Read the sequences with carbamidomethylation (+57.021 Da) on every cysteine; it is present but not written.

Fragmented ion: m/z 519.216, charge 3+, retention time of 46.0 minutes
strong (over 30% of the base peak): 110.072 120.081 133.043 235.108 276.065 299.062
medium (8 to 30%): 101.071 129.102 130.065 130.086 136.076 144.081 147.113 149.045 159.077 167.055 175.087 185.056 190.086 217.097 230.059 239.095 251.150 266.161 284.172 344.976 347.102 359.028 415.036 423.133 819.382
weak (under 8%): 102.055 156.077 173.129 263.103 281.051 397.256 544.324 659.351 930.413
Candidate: DFCDAQCDFLHK
Confidence in the match: 99%
Formula: C66H94N18O22S2; Calculated mass: 1554.6231 Da; Share of listed intensity explained: 60%; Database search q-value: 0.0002; Protein's organism: Mus musculus; Residues whose order the peaks leave open: D1-F2, D4-Q6
Peaks accounted for:
  147.113 y1
  284.172 y2
  397.256 y3
  544.324 y4
  659.351 y5
  819.382 y6
  263.103 b2
  423.133 b3
  129.102 y1-18
  130.086 y1-17
  266.161 y2-18
  930.413 y7-17
  235.108 a2
  251.150 LH internal
  276.065 CD internal
  347.102 CDA internal
  101.071 imm(Q)
  110.072 imm(H)
  120.081 imm(F)
  133.043 imm(C(cam))

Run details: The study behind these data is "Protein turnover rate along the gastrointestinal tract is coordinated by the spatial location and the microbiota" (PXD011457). The analysed material came from Mus musculus. Conditions of this sample: fraction: SAX fraction pH 3. Proteins were subjected to digestion with trypsin. The fragments were produced by HCD.